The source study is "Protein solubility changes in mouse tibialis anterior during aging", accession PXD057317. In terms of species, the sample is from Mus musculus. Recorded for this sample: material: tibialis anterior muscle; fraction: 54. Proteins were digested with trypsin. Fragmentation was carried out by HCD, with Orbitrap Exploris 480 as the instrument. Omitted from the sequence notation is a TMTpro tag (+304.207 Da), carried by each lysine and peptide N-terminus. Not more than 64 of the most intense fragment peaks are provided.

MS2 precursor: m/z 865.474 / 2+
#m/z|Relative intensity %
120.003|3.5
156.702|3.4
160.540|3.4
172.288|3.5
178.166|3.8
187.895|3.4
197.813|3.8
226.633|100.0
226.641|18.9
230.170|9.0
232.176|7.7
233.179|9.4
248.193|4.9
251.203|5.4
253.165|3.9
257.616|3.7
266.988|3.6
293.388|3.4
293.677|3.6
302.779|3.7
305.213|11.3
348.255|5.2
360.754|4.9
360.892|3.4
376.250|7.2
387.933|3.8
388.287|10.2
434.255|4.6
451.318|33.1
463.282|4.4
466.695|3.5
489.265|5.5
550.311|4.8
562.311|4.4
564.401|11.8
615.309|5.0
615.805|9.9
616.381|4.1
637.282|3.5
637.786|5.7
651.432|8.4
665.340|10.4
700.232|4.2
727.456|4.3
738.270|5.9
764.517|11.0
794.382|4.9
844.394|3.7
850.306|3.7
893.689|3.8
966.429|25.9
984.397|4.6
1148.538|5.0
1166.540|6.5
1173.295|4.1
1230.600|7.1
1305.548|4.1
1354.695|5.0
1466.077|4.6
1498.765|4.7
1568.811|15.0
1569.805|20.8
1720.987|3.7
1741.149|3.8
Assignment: ASSDEGDLSLK
Estimated confidence: 99%
Not ruled out: -
PTMs: only the fixed ones
Intensity explained: 30%
Cleavages seen: 9 of 10
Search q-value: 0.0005
From protein: Myosin XVIIIb (Myo18b, E9PV66)
Location: 2334-2344
Organism: Mus musculus
Neutral mass: 1728.933 Da
Fragment annotation:
ion	m/z
y1	451.318
y2	564.401
y3	651.432
y4	764.517
y10	1354.695
b1	376.250
b2	463.282
b3	550.311
b4	665.340
b5	794.382
b7	966.429
b9	1166.540
b9-H2O	1148.538
a1	348.255
whole tag	305.213